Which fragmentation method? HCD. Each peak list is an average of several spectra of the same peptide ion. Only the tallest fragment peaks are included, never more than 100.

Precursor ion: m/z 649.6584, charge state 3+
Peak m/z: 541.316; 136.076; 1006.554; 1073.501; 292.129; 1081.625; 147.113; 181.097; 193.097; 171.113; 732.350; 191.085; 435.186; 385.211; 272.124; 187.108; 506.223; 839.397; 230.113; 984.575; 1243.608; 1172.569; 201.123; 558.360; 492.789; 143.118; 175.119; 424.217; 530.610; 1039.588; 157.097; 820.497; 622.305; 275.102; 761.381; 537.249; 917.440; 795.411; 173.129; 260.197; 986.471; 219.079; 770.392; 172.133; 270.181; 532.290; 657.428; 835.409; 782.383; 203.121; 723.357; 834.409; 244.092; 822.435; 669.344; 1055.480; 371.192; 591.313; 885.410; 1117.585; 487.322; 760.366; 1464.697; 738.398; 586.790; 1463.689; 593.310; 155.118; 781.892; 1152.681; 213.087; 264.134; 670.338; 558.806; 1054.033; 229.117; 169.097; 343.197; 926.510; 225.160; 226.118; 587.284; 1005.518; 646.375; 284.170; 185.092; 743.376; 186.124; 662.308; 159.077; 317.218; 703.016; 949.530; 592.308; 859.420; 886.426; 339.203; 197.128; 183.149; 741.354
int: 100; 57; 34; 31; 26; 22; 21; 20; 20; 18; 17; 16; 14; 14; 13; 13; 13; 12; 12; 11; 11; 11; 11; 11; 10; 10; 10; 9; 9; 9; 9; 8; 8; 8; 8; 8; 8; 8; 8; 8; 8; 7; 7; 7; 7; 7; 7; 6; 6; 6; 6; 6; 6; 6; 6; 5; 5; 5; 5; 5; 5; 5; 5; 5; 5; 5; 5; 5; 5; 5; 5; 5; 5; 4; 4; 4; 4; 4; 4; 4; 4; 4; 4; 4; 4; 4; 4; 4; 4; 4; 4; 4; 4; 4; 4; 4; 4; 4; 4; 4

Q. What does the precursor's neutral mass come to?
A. (m/z − 1.00728) × 3 = 1945.953 Da.

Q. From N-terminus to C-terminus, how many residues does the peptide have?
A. 17 residues in total.

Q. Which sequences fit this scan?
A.
* LGVDVY[Carbamidomethyl]AVSTDTHFTHK, 0.99

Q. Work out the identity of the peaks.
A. 147.113 (y(1)) | 284.170 (y(2)) | 532.290 (y(4)) | 669.344 (y(5)) | 770.392 (y(6)) | 885.410 (y(7)) | 986.471 (y(8)) | 1073.501 (y(9)) | 537.249 (y(9)++) | 1172.569 (y(10)) | 586.790 (y(10)++) | 1243.608 (y(11)) | 622.305 (y(11)++) | 1463.689 (y(12)) | 732.350 (y(12)++) | 839.397 (y(14)++) | 917.440 (y(16)++) | 171.113 (b(2)) | 270.181 (b(3)) | 385.211 (b(4)) | 1055.480 (y(9)-H2O) | 143.118 (a(2)) | 272.124 (GVD internal) | 371.192 (GVDV internal) | 435.186 (DVY[Carbamidomethyl] internal) | 506.223 (DVY[Carbamidomethyl]A internal) | 136.076 (imm Y) | 587.284 (y(10)++ iso1) | 670.338 (y(5) iso1) | 886.426 (y(7) iso1) | 1464.697 (y(12) iso1)

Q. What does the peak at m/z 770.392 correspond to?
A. The ion y(6) gives the peak at m/z 770.392; it corresponds to the last 6 residues (THFTHK), charge 1+.

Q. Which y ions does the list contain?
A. y1, y2, y4, y5, y6, y7, y8, y9, y10, y11, y12, y14 and y16.

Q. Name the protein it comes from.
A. Alkyl hydroperoxide reductase C (ahpC, P0AE08), residues 64 to 80.